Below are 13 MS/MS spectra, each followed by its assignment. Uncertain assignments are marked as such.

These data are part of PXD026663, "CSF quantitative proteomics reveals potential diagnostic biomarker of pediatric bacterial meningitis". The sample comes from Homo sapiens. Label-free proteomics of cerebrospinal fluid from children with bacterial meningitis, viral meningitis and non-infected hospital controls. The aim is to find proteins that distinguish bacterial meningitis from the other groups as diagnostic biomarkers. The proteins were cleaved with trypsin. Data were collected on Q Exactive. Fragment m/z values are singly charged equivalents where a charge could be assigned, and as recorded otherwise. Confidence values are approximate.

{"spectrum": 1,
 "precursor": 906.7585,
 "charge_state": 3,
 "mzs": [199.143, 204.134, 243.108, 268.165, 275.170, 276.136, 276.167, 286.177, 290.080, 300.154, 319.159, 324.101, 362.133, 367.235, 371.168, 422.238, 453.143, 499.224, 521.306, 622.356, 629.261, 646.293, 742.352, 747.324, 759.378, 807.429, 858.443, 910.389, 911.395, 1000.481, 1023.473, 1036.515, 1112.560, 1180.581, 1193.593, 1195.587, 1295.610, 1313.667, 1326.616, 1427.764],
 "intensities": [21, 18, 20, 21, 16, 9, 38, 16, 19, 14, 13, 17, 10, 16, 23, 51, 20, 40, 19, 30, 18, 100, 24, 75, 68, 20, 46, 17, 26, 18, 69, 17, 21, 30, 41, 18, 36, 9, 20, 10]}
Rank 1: [Carbamidomethyl]-ANQQFLVYC[Carbamidomethyl]EIDGSGNGWTVFQK (0.70)
Explained peaks: b(2) (243.108), y(2) (275.170), internal QF (276.136), internal C[Carbamidomethyl]E (290.080), internal YC[Carbamidomethyl] (324.101), b(3) (371.168), y(3) (422.238), internal YC[Carbamidomethyl]E (453.143), b(4) (499.224), y(4) (521.306), y(5) (622.356), b(5)-NH3 (629.261), b(5) (646.293), b(6)-NH3 (742.352), b(6) (759.378), b(7) (858.443), y(9) (1036.515), y(11) (1180.581), y(12) (1295.610)

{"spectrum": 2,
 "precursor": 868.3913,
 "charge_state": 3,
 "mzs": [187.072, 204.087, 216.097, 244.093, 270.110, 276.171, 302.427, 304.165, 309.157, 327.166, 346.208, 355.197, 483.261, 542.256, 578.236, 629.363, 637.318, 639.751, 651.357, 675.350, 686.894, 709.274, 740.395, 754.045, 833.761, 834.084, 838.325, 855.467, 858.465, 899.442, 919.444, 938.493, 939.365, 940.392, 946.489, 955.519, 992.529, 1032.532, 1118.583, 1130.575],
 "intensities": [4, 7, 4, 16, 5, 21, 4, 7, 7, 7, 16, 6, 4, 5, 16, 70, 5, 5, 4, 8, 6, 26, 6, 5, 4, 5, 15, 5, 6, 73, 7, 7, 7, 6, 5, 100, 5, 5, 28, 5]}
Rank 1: [Carbamidomethyl]-VFC[Carbamidomethyl]NMETGETC[Carbamidomethyl]VYPTQPSVAQK (0.40)
Explained peaks: internal GE (187.072), a(2) (276.171), b(2) (304.165), internal PTQ-H2O (309.157), internal PTQ (327.166), y(3) (346.208), internal PSVA (355.197), b(4) (578.236), y(6) (629.363), b(5) (709.274), y(7)-NH3 (740.395), b(6) (838.325), y(8) (858.465), y(9)-NH3 (938.493), b(7) (939.365), y(9) (955.519), y(10) (1118.583)

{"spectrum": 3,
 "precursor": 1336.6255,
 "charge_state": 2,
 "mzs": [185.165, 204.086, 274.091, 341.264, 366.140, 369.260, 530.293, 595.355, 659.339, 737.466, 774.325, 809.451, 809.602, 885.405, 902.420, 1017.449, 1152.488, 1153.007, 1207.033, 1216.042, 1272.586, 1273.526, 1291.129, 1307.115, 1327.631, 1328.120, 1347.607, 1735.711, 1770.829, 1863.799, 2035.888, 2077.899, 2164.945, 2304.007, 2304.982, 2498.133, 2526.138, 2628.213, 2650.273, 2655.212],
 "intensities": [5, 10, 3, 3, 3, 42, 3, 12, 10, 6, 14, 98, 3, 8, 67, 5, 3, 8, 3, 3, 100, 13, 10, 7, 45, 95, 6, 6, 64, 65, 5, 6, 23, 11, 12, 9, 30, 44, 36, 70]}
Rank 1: LVRPEVDVMC[Carbamidomethyl]TAFHDNEETFLK + a sodium ion in place of a proton (+21.982 Da) (site open) (0.40)
Explained peaks: a(2) (185.165), a(3) (341.264), b(3) (369.260), b(5) (595.355), b(7) (809.451), y(7)-NH3 (885.405), y(7) (902.420), y(8) (1017.449), y(19) 2+ (1152.488), b(20) 2+ (1207.033), p-H2O 2+ (1327.631), p-NH3 2+ (1328.120), b(15) (1770.829), y(15) (1863.799), b(17) (2035.888), y(17) (2077.899), b(18) (2164.945), y(19) (2304.007), a(21) (2498.133), b(21) (2526.138)

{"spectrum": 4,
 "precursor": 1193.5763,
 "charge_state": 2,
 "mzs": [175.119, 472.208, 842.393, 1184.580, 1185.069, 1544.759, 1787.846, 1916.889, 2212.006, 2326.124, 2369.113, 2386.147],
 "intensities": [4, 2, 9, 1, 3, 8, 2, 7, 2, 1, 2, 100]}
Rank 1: no peptide assigned

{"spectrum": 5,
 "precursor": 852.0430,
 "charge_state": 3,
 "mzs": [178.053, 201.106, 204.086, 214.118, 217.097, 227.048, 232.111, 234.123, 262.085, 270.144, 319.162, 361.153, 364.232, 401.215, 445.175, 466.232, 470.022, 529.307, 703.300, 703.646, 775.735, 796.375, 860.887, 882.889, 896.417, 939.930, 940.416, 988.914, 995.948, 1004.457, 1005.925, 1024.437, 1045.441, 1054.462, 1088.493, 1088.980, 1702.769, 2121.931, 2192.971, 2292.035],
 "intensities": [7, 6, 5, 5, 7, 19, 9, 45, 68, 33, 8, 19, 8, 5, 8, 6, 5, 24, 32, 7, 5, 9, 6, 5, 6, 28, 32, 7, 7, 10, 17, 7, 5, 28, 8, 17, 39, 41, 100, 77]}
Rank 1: TC[Carbamidomethyl]VADESAENC[Carbamidomethyl]DKSLH[Carbamidomethyl]TLFGDK (0.20); alternatively TC[Carbamidomethyl]VADESAENC[Carbamidomethyl]DK[Carbamidomethyl]SLHTLFGDK (0.10)
Positional isomers that this scan does not fully resolve.
Explained peaks (top candidate): b(2) (262.085), y(3) (319.162), b(3) (361.153), y(4) (466.232), y(13) 2+ (796.375), y(14) 2+ (860.887), y(15) 2+ (896.417), y(16) 2+ (939.930), y(17)-NH3 2+ (995.948), y(17) 2+ (1004.457), y(19)-H2O 2+ (1088.493), y(19)-NH3 2+ (1088.980), y(14)-H2O (1702.769)

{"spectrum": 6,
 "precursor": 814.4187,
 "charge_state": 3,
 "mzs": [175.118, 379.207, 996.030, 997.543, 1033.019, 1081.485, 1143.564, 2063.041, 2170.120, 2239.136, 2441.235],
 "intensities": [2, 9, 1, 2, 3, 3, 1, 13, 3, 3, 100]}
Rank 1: AAEC[Carbamidomethyl]PAGFVRPPLIIFSVDGFR plus a sodium ion in place of a proton (+21.982 Da), site not determined (0.40)
Explained peaks: y(1) (175.118), y(3) (379.207), b(10) (1081.485), b(19) (2063.041), p (2441.235)

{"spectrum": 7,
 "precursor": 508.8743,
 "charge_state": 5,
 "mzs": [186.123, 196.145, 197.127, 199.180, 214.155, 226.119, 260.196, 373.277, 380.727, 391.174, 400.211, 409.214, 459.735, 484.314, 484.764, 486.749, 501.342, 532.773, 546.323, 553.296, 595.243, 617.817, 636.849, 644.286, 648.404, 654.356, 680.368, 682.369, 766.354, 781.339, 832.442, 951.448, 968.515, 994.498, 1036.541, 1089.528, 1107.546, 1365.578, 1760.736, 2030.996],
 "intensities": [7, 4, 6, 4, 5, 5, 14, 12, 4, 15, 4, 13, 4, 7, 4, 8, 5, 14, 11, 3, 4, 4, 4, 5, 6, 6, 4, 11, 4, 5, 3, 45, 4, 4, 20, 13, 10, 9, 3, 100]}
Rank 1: [Carbamidomethyl]-KAEEEHLGILGPQLHADVGDKVK (0.25); alternatively K[Carbamidomethyl]AEEEHLGILGPQLHADVGDKVK (0.15)
Positional isomers that this scan does not fully resolve.
Explained peaks (top candidate): b(1) (186.123), b(6) 2+ (391.174), y(9) 2+ (484.764), b(9) 2+ (532.773), y(5) (546.323), b(11) 2+ (617.817), b(5) (644.286), y(13) 2+ (682.369), b(6) (781.339), b(8) (951.448), y(9) (968.515)

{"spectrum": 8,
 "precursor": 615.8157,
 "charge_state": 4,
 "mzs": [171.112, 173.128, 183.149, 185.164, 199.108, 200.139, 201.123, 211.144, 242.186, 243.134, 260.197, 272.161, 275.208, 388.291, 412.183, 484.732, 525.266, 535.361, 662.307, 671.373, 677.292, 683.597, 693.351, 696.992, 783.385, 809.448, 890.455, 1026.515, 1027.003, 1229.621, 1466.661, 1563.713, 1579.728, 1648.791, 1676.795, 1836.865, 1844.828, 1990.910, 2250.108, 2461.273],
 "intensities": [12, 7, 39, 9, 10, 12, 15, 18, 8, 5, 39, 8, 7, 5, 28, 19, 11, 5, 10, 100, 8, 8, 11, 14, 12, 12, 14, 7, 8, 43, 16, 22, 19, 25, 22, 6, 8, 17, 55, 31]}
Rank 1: LPPTTTC[Carbamidomethyl]QQQKEELLPAQDIK, carrying a sodium ion in place of a proton (+21.982 Da) at an undetermined site (0.40)
Explained peaks: internal PT-CO (171.112), a(2) (183.149), internal PT (199.108), b(2) (211.144), y(2)-H2O (242.186), internal EL (243.134), y(2) (260.197), internal PAQD (412.183), internal PAQDI (525.266), y(6) (671.373), y(17) 2+ (1026.515), b(13) (1563.713), a(14) (1648.791), b(14) (1676.795), y(19) (2250.108)

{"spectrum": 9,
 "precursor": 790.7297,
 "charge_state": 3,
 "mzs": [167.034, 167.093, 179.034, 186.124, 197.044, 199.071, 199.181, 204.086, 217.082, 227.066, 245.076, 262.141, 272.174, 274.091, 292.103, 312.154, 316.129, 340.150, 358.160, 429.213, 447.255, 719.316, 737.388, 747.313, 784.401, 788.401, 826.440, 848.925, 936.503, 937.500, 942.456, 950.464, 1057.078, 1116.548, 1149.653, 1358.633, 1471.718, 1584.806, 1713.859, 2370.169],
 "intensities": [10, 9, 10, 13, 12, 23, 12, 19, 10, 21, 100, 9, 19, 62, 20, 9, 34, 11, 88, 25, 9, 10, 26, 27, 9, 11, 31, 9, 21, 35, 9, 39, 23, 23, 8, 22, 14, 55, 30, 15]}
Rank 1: EDLIWELLNQAQEH[Carbamidomethyl]FGKDK (0.55); alternatively EDLIWELLNQAQEHFGK[Carbamidomethyl]DK (0.15)
Positional isomers that this scan does not fully resolve.
Explained peaks (top candidate): internal GK (186.124), a(2) (217.082), b(2)-H2O (227.066), b(2) (245.076), y(2) (262.141), internal WE (316.129), b(3)-H2O (340.150), b(3) (358.160), internal IWE (429.213), y(4) (447.255), y(13)-NH3 2+ (784.401), y(6) (788.401), y(14)-NH3 2+ (848.925), y(15) 2+ (950.464), y(9) (1116.548), y(11) (1358.633), y(12) (1471.718), y(13) (1584.806), y(14) (1713.859), p (2370.169)

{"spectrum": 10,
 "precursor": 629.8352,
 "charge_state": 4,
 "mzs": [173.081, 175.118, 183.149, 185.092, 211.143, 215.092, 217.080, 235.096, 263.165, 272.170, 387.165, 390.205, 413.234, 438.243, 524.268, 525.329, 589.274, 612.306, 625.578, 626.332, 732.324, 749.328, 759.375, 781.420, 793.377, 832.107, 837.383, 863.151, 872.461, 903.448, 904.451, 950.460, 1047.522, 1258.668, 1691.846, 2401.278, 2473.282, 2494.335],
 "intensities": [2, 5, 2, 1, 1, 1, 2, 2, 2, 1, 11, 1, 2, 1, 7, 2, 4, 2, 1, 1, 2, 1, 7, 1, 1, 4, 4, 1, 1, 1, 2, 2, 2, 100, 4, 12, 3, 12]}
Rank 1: DTLTSRPAQGVVTTLENVSPPRR with a sodium ion in place of a proton (+21.982 Da) (unlocalised) (0.40)
Explained peaks: y(1) (175.118), b(2) (217.080), y(4) 2+ (263.165), y(7) 2+ (413.234), y(4) (525.329), p-NH3 4+ (625.578), b(17) 2+ (903.448), b(16) (1691.846), y(22) (2401.278)

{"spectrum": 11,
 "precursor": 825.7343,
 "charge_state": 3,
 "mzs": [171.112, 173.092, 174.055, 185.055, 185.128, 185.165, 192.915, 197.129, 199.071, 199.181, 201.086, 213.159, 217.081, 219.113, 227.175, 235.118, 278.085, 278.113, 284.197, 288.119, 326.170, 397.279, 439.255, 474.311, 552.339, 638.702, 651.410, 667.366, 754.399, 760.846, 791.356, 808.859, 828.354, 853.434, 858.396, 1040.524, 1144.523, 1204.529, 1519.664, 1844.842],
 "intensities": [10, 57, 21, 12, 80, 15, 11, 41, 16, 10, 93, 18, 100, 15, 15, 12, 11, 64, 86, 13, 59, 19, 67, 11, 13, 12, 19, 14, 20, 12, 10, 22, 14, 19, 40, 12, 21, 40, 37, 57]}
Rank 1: SW[Trp->Kynurenin]VPHTFESELSDPVELLVAES (0.40)
Explained peaks: y(2)-H2O (217.081), b(2) (278.113), internal LVA (284.197), y(3)-H2O (288.119), internal PVE (326.170), internal LLVA (397.279), internal PVEL (439.255), internal PVELL (552.339), internal PVELLV (651.410), b(14) 2+ (808.859), b(15) 2+ (858.396), b(10) (1204.529), b(13) (1519.664), b(16) (1844.842)

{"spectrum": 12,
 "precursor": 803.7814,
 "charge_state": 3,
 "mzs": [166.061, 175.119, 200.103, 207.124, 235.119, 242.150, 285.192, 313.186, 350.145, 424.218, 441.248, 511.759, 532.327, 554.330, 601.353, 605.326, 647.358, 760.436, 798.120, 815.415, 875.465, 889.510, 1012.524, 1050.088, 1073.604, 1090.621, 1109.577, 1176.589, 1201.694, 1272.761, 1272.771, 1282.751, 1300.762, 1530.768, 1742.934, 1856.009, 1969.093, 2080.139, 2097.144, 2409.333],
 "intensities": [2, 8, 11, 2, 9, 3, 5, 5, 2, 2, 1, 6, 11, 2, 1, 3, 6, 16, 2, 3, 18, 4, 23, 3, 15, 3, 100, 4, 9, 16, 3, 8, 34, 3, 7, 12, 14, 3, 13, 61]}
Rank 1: AGALQLLLVGDKVPHDLDMLLR + a sodium ion in place of a proton (+21.982 Da) (site open) (0.90)
Explained peaks: y(1) (175.119), b(3) (200.103), internal PH-CO (207.124), internal PH (235.119), internal LQ (242.150), a(4) (285.192), b(4) (313.186), internal PHD (350.145), b(5)-NH3 (424.218), b(5) (441.248), y(4) (532.327), b(6) (554.330), b(12) 2+ (601.353), y(5) (647.358), y(6) (760.436), y(14) 2+ (815.415), y(7) (875.465), y(8) (1012.524), b(11) (1073.604), y(9) (1109.577), b(12) (1201.694), a(13) (1272.761), b(13)-H2O (1282.751), b(13) (1300.762), y(13) (1530.768), y(15) (1742.934), y(16) (1856.009), y(17) (1969.093), y(18)-NH3 (2080.139), y(18) (2097.144), p (2409.333)

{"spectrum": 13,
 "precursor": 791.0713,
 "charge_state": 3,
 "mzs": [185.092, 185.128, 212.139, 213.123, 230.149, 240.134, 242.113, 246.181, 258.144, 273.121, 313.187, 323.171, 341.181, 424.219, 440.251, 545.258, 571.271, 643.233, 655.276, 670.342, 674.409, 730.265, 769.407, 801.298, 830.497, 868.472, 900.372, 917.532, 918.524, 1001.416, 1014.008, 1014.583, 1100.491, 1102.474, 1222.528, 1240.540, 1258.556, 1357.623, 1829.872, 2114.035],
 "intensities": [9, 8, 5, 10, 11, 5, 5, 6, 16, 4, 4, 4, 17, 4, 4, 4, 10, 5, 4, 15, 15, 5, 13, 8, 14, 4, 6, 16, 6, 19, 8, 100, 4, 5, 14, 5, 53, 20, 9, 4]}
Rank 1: [Carbamidomethyl]-VTTVASHTSDSDVPSGVTEVVVK (0.35)
Explained peaks: internal PS (185.092), a(2) (230.149), b(2)-H2O (240.134), internal PSG (242.113), y(2) (246.181), b(2) (258.144), b(3)-H2O (341.181), b(4)-H2O (440.251), internal PSGVTE (571.271), y(6) (674.409), y(8) (830.497), y(9) (917.532), y(10) (1014.583), b(12)-H2O (1240.540), b(12) (1258.556), b(13) (1357.623)